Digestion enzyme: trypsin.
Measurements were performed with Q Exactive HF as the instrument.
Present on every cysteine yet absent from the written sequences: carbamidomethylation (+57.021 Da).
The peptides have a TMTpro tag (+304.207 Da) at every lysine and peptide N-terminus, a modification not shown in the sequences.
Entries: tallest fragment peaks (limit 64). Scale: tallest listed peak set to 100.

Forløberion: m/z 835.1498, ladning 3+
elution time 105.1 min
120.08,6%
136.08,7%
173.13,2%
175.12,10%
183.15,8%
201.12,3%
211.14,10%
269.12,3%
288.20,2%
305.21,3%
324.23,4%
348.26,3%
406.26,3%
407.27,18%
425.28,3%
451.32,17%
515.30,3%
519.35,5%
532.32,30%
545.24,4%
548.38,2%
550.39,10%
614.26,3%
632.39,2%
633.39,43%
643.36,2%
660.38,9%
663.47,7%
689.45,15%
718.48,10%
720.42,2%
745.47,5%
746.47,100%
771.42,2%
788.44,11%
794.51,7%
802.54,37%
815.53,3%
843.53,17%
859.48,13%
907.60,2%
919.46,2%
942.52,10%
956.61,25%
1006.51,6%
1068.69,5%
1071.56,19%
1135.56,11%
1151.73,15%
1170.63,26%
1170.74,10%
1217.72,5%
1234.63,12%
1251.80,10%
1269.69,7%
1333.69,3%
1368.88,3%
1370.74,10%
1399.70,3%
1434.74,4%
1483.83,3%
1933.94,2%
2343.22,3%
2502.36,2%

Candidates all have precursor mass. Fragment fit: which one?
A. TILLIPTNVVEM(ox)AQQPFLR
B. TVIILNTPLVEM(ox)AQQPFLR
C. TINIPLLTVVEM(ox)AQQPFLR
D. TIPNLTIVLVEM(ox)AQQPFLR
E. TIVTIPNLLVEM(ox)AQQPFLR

(C)
Matched b and y ion counts: 14 for A, 11 for B, 19 for C, 13 for D and 12 for E.

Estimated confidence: 99%
Peaks accounted for: 120.08 [imm F], 173.13 [TV-CO internal], 175.12 [y1], 183.15 [IP-CO internal], 201.12 [TV internal], 211.14 [IP internal], 288.20 [y2], 305.21 [intact tag], 324.23 [IPL internal], 406.26 [b1], 425.28 [PLLT internal], 515.30 [y4-NH3], 519.35 [b2], 532.32 [y4], 633.39 [b3], 643.36 [y5-NH3], 660.38 [y5], 718.48 [a4], 746.47 [b4], 771.42 [y6-NH3], 788.44 [y6], 815.53 [a5], 843.53 [b5], 859.48 [y7], 942.52 [y8-CH4SO], 956.61 [b6], 1006.51 [y8], 1071.56 [y9-CH4SO], 1135.56 [y9], 1170.63 [y10-CH4SO], 1170.74 [b8], 1234.63 [y10], 1251.80 [b9-H2O], 1269.69 [y11-CH4SO], 1333.69 [y11], 1368.88 [b10], 1370.74 [y12-CH4SO], 1434.74 [y12], 1483.83 [y13-CH4SO]